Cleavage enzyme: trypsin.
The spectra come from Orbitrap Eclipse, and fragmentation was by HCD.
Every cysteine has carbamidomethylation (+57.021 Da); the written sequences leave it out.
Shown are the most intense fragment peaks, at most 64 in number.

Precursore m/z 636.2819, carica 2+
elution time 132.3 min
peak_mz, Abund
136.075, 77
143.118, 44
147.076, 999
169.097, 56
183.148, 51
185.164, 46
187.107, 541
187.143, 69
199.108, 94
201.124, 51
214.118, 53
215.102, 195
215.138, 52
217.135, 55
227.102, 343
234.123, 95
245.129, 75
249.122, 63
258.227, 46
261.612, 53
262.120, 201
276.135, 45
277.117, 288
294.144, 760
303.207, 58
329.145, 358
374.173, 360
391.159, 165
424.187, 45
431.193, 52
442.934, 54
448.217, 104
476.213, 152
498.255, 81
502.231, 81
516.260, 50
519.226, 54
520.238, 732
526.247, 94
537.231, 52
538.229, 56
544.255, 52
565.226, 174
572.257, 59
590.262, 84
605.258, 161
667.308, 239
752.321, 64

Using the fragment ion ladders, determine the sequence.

For the precursor at m/z 636.2819 in charge state 2+, the neutral mass is 1270.549 Da.

y ions in order from the C-terminus, measured from water plus a proton (19.018):
y1 147.076: +128.058 = Q
y2 294.144: +147.068 = F
y4 520.238: +226.094 = perhaps E + P (order unknown)
y5 667.308: +147.070 = F
Subtract the last y ion from the whole peptide (MH+): 604.25 = an open gap

b ladder, read from the N-terminal end, beginning with a proton (1.007):
b2 215.102: +214.095 = perhaps D + V (order unknown)
b3 329.145: +114.043 = N
b4 476.213: +147.068 = F
b5 605.258: +129.045 = E
b6 752.321: +147.063 = F

These singly charged ions give only part of the sequence: <gap 214.095>NFEF<gap 226.094>FQ.

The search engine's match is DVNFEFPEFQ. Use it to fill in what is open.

DV weighs 214.095, for the gap of 214.095.
PE weighs 226.095, for the gap of 226.094.
Whole peptide: calculated 1270.551 Da, measured 1270.549.

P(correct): 99%
Interpreted peaks:
147.076 y1
187.107 a2
199.108 internal PE-28
214.118 internal VN
215.102 b2
217.135 internal FP-28
227.102 internal PE
234.123 internal NF-28
245.129 internal FP
262.120 internal NF
276.135 y2-18
277.117 y2-17
294.144 y2
329.145 b3
374.173 internal EFP
391.159 internal NFE
424.187 internal FEF
448.217 a4
476.213 b4
502.231 y4-18
520.238 y4
538.229 internal NFEF
605.258 b5
667.308 y5
752.321 b6